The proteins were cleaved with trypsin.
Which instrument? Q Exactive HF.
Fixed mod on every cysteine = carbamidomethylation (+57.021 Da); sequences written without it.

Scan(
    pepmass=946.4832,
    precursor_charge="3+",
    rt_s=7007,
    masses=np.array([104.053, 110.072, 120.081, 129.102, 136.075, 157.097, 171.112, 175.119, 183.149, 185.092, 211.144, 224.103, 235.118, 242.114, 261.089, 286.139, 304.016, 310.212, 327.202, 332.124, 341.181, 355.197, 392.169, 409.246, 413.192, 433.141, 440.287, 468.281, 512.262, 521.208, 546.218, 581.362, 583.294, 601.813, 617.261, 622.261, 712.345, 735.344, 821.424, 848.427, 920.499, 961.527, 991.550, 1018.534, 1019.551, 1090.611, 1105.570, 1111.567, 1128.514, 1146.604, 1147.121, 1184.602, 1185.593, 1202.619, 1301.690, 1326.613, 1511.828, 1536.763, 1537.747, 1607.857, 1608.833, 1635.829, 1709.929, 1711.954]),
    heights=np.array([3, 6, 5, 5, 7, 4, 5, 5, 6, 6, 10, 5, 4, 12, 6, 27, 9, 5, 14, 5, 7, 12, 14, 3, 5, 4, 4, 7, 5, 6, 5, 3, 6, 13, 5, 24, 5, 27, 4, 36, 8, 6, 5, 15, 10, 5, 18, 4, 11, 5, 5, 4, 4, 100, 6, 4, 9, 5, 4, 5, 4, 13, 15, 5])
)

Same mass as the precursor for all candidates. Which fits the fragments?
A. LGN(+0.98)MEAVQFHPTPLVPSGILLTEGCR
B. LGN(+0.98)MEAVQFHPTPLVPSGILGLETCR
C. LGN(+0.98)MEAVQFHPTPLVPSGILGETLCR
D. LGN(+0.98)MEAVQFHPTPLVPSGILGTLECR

A
Series b and y, matched ions: 24 for A, 21 for B, 21 for C and 21 for D.

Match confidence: 99%
Annotation: 1202.62 (y11), 848.43 (y7), 735.34 (y6), 286.14 (b3), 622.26 (y5), 1105.57 (y10), 1018.53 (y9), 1709.93 (y16), 392.17 (y3), 1635.83 (b15), 601.81 (y11++), 242.11 (internal PSG), 355.20 (internal PSGI), 1128.51 (b10), 211.14 (internal PL), 1511.83 (y14), 341.18 (internal VPSG), 468.28 (internal PSGIL), 961.53 (y8), 185.09 (internal PS), 183.15 (internal PL-CO), 110.07 (H immonium), 521.21 (y4), 1301.69 (y12), 261.09 (internal ME), 175.12 (y1), 171.11 (b2), 1146.60 (y21++), 1536.76 (b14), 413.19 (internal QFH), 310.21 (internal PLV), 512.26 (internal VQFH), 712.35 (b13++), 617.26 (b6), 120.08 (F immonium), 546.22 (b5), 224.10 (internal PSG-H2O), 332.12 (internal MEA), 1185.59 (y11-NH3), 433.14 (internal GN(+0.98)ME), 157.10 (internal PS-CO), 1326.61 (b12), 235.12 (internal HP), 1184.60 (y11-H2O), 104.05 (M immonium), 409.25 (internal PTPL), 581.36 (internal PSGILL)